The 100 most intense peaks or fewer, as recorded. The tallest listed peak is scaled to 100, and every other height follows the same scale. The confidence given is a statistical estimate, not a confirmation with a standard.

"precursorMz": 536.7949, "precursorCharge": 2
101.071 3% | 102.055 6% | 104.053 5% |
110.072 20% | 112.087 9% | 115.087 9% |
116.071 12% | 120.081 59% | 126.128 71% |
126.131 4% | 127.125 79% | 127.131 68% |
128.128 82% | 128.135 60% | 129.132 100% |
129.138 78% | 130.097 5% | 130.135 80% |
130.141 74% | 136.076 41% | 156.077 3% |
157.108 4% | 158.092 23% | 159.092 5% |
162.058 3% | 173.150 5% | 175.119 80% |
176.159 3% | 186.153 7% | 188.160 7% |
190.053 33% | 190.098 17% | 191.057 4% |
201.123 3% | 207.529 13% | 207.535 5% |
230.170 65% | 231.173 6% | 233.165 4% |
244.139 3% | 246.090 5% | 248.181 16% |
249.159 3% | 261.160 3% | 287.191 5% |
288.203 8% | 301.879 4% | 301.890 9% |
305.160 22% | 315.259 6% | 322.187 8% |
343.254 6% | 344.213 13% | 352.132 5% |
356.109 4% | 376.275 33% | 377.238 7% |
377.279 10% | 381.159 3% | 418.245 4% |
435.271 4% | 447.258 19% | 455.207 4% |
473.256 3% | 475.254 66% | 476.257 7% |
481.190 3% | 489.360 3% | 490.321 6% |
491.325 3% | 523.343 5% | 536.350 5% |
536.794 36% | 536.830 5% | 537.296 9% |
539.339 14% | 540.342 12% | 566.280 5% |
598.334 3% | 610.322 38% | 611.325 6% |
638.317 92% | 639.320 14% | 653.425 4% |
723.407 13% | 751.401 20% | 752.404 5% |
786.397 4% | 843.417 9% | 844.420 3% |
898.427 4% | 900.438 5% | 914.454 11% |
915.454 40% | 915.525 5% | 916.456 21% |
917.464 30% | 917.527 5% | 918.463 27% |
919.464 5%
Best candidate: [TMT6plex]-GGMYIFR
Assignment confidence: confident
Other candidates: nothing close
Modifications: a TMT 6/10/11-plex tag on the N-terminus | Formula: C47[13C]4H78N11[15N]O11S | Protein: Obscurin (Obscn, A2AAJ9) | Neutral mass: 1071.575 Da | Residues the ladder does not order: none
Peak annotations: 175.119 is y1 | 322.187 is y2 | 435.271 is y3 | 598.334 is y4 | 786.397 is y6 | 287.191 is b1 | 344.213 is b2 | 475.254 is b3 | 638.317 is b4 | 751.401 is b5 | 157.108 is y1-H2O | 158.092 is y1-NH3 | 305.160 is y2-NH3 | 418.245 is y3-NH3 | 447.258 is a3 | 610.322 is a4 | 723.407 is a5 | 536.794 is prec 2+ | 233.165 is int IF-CO | 261.160 is int IF | 352.132 is int GMY | 104.053 is M immonium | 112.087 is R-NH3 immonium | 120.081 is F immonium | 136.076 is Y immonium | 230.170 is intact tag | 126.128 is tag reporter | 126.131 is tag reporter | 127.125 is tag reporter | 127.131 is tag reporter | 128.128 is tag reporter | 128.135 is tag reporter | 129.132 is tag reporter | 129.138 is tag reporter | 130.135 is tag reporter | 130.141 is tag reporter | 231.173 is intact tag M+1 | 476.257 is b3 M+1 | 537.296 is prec 2+ M+1 | 611.325 is a4 M+1 | 639.320 is b4 M+1 | 752.404 is b5 M+1

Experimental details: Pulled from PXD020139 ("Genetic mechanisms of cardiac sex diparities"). Sample source (organism): Mus musculus. The sample: material: heart; mixed conditions: sexes and strains or genotypes in one TMT set; fraction: 3. Peptides were produced with trypsin as the protease. Instrument: Q Exactive HF, HCD.